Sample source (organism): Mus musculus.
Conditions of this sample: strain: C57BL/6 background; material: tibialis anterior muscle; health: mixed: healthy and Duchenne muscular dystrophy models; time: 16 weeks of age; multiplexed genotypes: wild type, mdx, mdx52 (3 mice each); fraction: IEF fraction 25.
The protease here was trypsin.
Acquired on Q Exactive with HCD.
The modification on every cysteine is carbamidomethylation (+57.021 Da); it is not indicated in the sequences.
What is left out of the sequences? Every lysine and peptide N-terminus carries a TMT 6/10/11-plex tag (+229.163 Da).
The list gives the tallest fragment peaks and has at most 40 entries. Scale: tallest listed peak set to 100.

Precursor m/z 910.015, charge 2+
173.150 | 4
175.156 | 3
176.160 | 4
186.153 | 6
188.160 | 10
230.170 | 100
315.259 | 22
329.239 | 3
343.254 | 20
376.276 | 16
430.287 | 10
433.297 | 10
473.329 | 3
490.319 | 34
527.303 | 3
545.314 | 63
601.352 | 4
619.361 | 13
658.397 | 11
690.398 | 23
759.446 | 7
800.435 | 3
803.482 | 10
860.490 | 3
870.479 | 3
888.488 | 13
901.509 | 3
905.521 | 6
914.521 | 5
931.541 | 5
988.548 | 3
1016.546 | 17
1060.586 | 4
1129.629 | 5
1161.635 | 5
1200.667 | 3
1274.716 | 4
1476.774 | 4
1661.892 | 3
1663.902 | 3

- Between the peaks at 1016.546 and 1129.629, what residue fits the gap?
  The distance between the peaks is 113.083, which fits the residue mass of leucine or isoleucine (L/I), 113.084.

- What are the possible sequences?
  ISDLTEQIAEGGK
Chance of being right: 0.99

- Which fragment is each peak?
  {"whole tag": 230.170, "a1": 315.259, "b1": 343.254, "y1": 376.276, "b2": 430.287, "y2": 433.297, "y3": 490.319, "b3-H2O": 527.303, "b3": 545.314, "y4-H2O": 601.352, "y4": 619.361, "b4": 658.397, "y5": 690.398, "b5": 759.446, "y6": 803.482, "a6": 860.490, "b6-H2O": 870.479, "b6": 888.488, "precursor-NH3²⁺": 901.509, "y7-NH3": 914.521, "y7": 931.541, "a7": 988.548, "b7": 1016.546, "y8": 1060.586, "b8": 1129.629, "y9": 1161.635, "b9": 1200.667, "y10": 1274.716, "y12": 1476.774}